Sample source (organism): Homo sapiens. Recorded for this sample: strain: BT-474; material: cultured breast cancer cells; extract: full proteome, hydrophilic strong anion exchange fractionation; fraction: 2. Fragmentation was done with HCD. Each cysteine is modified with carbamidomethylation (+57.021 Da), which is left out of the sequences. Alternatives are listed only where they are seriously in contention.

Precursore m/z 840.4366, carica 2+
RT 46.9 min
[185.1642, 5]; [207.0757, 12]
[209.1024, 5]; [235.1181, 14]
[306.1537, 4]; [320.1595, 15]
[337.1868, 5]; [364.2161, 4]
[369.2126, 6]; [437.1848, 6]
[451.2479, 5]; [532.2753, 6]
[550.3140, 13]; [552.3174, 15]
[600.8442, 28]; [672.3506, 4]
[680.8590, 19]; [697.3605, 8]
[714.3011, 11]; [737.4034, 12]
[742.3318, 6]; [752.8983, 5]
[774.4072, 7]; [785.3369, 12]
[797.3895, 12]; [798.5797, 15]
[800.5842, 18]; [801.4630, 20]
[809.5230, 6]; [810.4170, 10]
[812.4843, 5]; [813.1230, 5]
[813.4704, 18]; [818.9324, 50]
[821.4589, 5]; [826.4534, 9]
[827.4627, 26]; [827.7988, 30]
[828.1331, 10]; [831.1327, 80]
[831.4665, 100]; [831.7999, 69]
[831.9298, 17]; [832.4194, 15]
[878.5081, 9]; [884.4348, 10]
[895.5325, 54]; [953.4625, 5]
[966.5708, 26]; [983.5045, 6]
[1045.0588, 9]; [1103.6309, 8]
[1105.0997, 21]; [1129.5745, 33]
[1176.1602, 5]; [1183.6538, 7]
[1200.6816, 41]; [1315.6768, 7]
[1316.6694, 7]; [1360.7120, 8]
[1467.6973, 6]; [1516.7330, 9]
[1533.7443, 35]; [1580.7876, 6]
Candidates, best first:
* [Carbamyl]-YICPHAPVRPVTLN, 0.99
Modified residues: carbamylation on the N-terminus; Molecular formula: C75H118N22O20S; Calculated monoisotopic mass: 1678.8613 Da; Precursor error: -1.6 ppm; Protein: Acyl-protein thioesterase 1 (LYPLA1, O75608); Residues: 51-64; Species: Homo sapiens
Interpreted peaks: {"y8": 895.53, "y9": 966.57, "y10": 1103.63, "y10²⁺": 552.32, "y11": 1200.68, "y11²⁺": 600.84, "y12": 1360.71, "y12²⁺": 680.86, "y13²⁺": 737.40, "b1": 207.08, "b2": 320.16, "b5": 714.30, "b6": 785.34, "b13²⁺": 774.41, "y8-NH3": 878.51, "y11-NH3": 1183.65, "y12-NH3²⁺": 672.35, "b11-H2O": 1315.68, "precursor-NH3²⁺": 831.93, "PHA internal": 306.15, "b11-H2O iso1": 1316.67}